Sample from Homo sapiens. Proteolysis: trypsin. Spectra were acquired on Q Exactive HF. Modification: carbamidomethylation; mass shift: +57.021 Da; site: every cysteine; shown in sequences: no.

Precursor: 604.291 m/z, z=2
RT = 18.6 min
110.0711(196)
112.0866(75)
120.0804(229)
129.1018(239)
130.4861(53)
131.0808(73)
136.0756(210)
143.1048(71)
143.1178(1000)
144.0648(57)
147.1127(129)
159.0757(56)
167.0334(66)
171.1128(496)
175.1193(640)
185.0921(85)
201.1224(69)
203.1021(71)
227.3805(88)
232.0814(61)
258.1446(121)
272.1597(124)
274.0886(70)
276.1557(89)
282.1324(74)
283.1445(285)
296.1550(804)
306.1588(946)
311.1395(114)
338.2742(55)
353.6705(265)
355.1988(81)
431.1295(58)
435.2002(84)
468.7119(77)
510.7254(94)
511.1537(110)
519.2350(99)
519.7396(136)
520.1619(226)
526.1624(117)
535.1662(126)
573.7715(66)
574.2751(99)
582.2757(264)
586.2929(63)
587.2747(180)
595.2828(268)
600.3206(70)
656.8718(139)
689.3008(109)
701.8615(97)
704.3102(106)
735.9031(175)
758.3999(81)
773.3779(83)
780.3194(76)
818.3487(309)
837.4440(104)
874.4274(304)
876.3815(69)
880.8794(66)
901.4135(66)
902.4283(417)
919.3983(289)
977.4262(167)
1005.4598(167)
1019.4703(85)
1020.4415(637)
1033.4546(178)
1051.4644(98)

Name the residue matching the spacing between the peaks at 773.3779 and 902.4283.
The distance between the peaks is 129.0504, which fits the residue mass of glutamate (E), 129.0426.

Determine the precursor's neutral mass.
It is 1206.567 Da, since (m/z − 1.00728) × 2 gives that value.

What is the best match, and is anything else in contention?
AVTTEDREMR, probability 99%

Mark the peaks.
175.1193: y1; 306.1588: y2; 435.2002: y3; 353.6705: y5 2+; 468.7119: y7 2+; 519.2350: y8 2+; 171.1128: b2; 272.1597: b3; 773.3779: b7; 902.4283: b8; 1033.4546: b9; 574.2751: y4-NH3; 689.3008: y5-NH3; 818.3487: y6-NH3; 919.3983: y7-NH3; 1019.4703: y8-H2O; 1020.4415: y8-NH3; 510.7254: y8-NH3 2+; 355.1988: b4-H2O; 143.1178: a2; 874.4274: a8; 1005.4598: a9; 595.2828: precursor-H2O 2+; 185.0921: internal TT-H2O; 201.1224: internal VT; 203.1021: internal TT; 112.0866: imm R-NH3

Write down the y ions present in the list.
y1, y2, y3, y5, y7 and y8.

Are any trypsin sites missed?
1 missed: after R7.

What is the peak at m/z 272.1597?
m/z 272.1597 = b3; the first 3 residues (AVT), charge 1+.